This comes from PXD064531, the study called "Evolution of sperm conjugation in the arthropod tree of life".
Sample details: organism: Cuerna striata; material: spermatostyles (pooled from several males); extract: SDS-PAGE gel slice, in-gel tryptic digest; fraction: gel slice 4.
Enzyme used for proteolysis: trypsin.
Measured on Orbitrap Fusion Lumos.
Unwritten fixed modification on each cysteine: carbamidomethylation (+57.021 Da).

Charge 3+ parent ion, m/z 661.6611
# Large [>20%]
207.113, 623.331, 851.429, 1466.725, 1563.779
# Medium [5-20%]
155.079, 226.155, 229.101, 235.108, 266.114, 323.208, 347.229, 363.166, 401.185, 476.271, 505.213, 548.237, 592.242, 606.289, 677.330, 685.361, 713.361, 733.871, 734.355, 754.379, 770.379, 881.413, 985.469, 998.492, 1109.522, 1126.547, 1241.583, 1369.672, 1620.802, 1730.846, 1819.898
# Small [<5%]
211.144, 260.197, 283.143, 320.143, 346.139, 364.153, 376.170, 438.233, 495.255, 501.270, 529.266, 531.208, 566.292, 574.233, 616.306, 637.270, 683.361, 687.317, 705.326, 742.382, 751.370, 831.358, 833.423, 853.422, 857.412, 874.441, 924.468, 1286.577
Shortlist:
- YAQGPPKDQFPMFESLK, probability 0.99
Elemental formula: C92H135N21O26S
Calculated mass: 1981.9608 Da
Intensity explained: 78%
Residues whose order the peaks leave open: L16-K17
What each peak is: a_2 = 207.113, int(PK) = 226.155, int(PM) = 229.101, b_2 = 235.108, y_2 = 260.197, int(PPK) = 323.208, b_3-NH3 = 346.139, y_3 = 347.229, b_3 = 363.166, int(FPM) = 376.170, int(PPKD) = 438.233, y_4 = 476.271, int(PMFE) = 505.213, int(PPKDQ) = 566.292, int(PMFES) = 592.242, b_11-H2O++ = 606.289, int(PKDQF) = 616.306, y_5 = 623.331, int(PMFESL) = 705.326, int(PPKDQF) = 713.361, y_12++ = 733.871, b_7 = 742.382, y_6 = 754.379, y_7-H2O = 833.423, y_7 = 851.429, b_8 = 857.412, b_9 = 985.469, y_8 = 998.492, y_9-NH3 = 1109.522, y_9 = 1126.547, y_10 = 1241.583, y_11 = 1369.672, y_12 = 1466.725, y_13 = 1563.779, y_14 = 1620.802, y_15-H2O = 1730.846, y_16 = 1819.898